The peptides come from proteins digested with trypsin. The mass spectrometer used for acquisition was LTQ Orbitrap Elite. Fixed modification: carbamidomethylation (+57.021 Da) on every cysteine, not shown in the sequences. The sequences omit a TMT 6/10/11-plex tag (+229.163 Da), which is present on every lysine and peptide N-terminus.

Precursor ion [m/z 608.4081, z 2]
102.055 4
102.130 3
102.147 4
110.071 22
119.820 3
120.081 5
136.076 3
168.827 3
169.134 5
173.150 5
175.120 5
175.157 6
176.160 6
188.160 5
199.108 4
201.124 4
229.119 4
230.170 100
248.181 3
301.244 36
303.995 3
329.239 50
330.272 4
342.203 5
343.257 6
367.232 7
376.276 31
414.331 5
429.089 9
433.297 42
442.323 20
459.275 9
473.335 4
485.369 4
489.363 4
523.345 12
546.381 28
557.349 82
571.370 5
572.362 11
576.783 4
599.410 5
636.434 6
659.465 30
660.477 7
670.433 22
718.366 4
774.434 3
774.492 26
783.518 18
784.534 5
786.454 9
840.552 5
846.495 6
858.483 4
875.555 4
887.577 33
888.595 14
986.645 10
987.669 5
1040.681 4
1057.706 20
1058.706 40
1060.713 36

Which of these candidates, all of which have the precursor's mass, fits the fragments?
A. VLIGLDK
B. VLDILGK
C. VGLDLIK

Which one? B, VLDILGK. Matched b and y ions by option: 6 for A, 11 for B and 5 for C.

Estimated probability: 99%
Annotated peaks: 201.124 (internal LD-CO) | 229.119 (internal LD) | 230.170 (cleaved tag) | 301.244 (a1) | 329.239 (b1) | 342.203 (internal LDI) | 376.276 (y1) | 414.331 (a2) | 433.297 (y2) | 442.323 (b2) | 546.381 (y3) | 557.349 (b3) | 659.465 (y4) | 670.433 (b4) | 774.492 (y5) | 783.518 (b5) | 887.577 (y6)